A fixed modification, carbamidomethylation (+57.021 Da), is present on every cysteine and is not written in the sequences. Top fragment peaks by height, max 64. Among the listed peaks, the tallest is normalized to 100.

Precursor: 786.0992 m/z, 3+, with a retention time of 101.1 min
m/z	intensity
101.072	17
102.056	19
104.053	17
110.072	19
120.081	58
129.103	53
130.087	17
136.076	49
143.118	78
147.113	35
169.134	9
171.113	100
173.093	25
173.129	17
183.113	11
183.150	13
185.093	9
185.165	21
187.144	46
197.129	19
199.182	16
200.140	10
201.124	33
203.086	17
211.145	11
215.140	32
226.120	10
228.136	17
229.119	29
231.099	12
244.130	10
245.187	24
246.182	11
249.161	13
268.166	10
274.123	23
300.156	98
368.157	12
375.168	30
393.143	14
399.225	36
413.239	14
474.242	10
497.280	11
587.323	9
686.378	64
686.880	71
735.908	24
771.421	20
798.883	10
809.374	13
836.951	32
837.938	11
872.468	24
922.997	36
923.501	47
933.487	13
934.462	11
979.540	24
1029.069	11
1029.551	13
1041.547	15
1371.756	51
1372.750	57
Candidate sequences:
1. AVEVLTAMAVPVELSDRESLVK (firm, 99%)
Mods: none | Theoretical neutral mass: 2355.2719 Da | Precursor mass error: +1.6 ppm | Explained intensity: 71% | Bonds covered: 11 of 21 | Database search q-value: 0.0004
Explained peaks: b2 171.113 | b3 300.156 | a2 143.118 | y12++ M+1 686.880 | y12++ 686.378 | y12 M+1 1372.750 | y1-H2O 129.103 | y12 1371.756 | y17++ M+1 923.501 | b4 399.225 | y17++ 922.997 | y1 147.113 | internal-LS 201.124 | y15++ 836.951 | y4-NH3++ 215.140 | internal-TAMA 375.168 | internal-VE 229.119 | internal-TA 173.093 | y18++ 979.540 | y13++ 735.908 | y16++ 872.468 | internal-AMA 274.123 | y14++ 771.421 | internal-VP 197.129 | imm E 102.056 | internal-LS-CO 173.129 | internal-AM 203.086 | imm M 104.053 | y1-NH3 130.087 | y9-NH3 1029.551 | internal-LS-H2O 183.113 | y2 246.182 | y19++ 1029.069 | internal-AVP 268.166 | internal-VP-CO 169.134

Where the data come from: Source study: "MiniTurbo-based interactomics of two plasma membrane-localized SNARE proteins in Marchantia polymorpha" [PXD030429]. The sample is from Marchantia polymorpha. The sample was digested using trypsin. Peptides were fragmented with HCD and the spectra were recorded on Q Exactive.